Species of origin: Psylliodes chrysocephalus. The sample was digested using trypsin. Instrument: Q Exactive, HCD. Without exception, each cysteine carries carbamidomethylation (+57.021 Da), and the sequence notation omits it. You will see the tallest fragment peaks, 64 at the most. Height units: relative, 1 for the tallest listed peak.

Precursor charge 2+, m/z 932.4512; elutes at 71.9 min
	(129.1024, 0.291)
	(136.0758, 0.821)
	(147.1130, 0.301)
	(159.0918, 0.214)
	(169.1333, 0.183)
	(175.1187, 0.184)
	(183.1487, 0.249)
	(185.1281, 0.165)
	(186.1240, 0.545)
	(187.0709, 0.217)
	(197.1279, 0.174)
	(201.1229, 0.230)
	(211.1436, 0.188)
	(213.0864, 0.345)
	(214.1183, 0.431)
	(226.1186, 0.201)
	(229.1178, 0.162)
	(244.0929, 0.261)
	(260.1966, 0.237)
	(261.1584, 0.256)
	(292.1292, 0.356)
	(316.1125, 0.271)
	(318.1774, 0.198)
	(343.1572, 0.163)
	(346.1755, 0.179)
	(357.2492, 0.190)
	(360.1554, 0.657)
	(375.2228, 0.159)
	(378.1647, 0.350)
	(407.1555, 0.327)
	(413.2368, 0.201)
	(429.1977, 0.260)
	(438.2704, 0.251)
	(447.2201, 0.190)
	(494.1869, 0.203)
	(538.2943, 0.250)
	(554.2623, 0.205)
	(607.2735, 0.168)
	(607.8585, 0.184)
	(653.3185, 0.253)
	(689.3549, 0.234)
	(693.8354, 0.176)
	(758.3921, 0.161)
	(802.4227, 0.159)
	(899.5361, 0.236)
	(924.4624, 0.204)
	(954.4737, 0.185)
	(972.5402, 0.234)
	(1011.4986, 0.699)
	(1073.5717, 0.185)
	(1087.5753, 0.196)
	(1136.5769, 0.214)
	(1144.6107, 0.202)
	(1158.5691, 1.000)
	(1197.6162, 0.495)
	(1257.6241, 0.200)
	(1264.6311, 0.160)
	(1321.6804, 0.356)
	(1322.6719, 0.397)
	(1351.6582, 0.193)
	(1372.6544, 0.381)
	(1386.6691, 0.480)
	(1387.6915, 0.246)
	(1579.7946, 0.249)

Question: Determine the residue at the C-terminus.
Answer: The residue is lysine (K).

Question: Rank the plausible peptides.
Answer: {"ISYQDVFGSTIDYDLK": "almost certain"}

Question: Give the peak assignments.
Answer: 129.1024 y1-H2O, 136.0758 Y immonium, 147.1130 y1, 201.1229 b2, 260.1966 y2, 292.1292 FGS internal, 346.1755 b3-H2O, 375.2228 y3, 407.1555 YQD internal, 494.1869 SYQD internal, 538.2943 y4, 607.2735 b5, 653.3185 y5, 954.4737 y8, 1011.4986 y9, 1158.5691 y10, 1257.6241 y11, 1372.6544 y12

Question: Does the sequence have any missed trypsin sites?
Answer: It has none.

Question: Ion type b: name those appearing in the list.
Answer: b2 and b5.